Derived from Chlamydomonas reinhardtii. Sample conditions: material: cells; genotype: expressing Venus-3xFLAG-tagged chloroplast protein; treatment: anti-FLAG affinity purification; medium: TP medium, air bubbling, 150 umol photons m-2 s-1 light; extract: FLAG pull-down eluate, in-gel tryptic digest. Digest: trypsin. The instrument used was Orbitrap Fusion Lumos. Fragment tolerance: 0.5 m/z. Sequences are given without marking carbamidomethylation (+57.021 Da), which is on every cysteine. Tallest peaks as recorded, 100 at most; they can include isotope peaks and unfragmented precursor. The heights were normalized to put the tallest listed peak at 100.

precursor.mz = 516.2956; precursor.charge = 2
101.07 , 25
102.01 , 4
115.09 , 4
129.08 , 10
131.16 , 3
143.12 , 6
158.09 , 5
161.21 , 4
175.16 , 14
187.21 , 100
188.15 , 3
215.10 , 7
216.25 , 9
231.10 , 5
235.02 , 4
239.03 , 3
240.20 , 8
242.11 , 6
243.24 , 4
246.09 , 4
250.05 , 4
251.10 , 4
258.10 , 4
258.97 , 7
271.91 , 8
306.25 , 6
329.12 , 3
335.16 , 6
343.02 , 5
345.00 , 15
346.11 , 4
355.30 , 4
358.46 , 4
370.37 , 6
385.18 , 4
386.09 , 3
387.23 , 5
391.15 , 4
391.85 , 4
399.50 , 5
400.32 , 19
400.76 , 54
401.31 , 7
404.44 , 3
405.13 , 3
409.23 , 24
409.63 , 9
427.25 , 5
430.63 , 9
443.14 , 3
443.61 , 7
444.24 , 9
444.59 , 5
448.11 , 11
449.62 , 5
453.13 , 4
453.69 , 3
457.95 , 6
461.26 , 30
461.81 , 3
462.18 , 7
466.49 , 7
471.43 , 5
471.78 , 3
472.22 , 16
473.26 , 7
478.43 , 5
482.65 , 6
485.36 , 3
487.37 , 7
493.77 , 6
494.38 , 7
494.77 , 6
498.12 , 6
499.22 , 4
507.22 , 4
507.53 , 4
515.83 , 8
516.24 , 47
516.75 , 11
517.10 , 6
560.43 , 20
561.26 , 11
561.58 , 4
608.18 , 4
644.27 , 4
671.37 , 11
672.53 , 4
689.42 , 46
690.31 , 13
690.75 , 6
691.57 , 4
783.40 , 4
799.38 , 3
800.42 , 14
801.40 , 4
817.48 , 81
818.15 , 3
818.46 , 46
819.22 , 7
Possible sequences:
1. TLQEVSKAR - 0.98
Mods: none; Error: -0.4 ppm; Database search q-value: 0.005; Order taken from the database: T1-L2, S6-K7
Explained peaks: a2 187.21, y7 817.48, y6 689.42, y4 461.26, y7^2 409.23, y5 560.43, y7-H2O^2 400.32, b4 472.22, y1 175.16, y7-NH3 800.42, y6 13C 690.31, y6-H2O 671.37, y4-NH3 or a4 444.24, y5-H2O^2 271.91, b2 215.10, b4 13C 473.26, y1-NH3 158.09, y2 246.09, y7-NH3 13C 801.40, y6-H2O 13C 672.53